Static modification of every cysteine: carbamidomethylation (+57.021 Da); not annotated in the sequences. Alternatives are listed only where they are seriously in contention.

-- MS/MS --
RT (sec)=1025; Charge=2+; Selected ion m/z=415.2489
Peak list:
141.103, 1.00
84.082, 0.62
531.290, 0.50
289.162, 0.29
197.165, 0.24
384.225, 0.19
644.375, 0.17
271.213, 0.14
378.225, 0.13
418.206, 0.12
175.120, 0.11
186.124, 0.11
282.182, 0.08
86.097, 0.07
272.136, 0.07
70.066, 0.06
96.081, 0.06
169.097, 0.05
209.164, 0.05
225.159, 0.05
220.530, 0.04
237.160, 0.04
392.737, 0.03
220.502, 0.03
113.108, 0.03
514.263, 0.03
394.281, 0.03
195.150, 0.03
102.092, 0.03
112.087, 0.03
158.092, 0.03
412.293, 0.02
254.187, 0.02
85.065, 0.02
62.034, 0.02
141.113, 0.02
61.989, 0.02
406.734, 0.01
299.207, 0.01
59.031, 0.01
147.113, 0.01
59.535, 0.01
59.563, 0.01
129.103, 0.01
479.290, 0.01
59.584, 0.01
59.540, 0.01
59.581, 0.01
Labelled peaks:
y1 +R 175.120
y3 +DQ 418.206
y4 +L 531.290
b3 +KAV 299.207
b4 +L 412.293
y1-17 158.092
y4-17 514.263
b3-17 282.182
b4-18 394.281
a3 271.213
p-17^2 406.734
immonium K-17 84.082
immonium L/I 86.097
immonium R-17 112.087
Rank 1: KAVLDQR - more likely than not
Neutral mass: 828.483 Da

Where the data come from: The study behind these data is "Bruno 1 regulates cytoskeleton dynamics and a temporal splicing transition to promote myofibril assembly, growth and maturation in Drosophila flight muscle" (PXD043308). Derived from Drosophila melanogaster. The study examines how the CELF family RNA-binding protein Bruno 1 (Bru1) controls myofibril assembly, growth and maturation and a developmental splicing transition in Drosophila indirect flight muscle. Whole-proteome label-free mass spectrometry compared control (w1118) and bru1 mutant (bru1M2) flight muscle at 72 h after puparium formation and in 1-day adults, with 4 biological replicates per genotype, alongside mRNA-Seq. Proteins were digested with trypsin. Data were collected with HCD fragmentation on Q Exactive HF.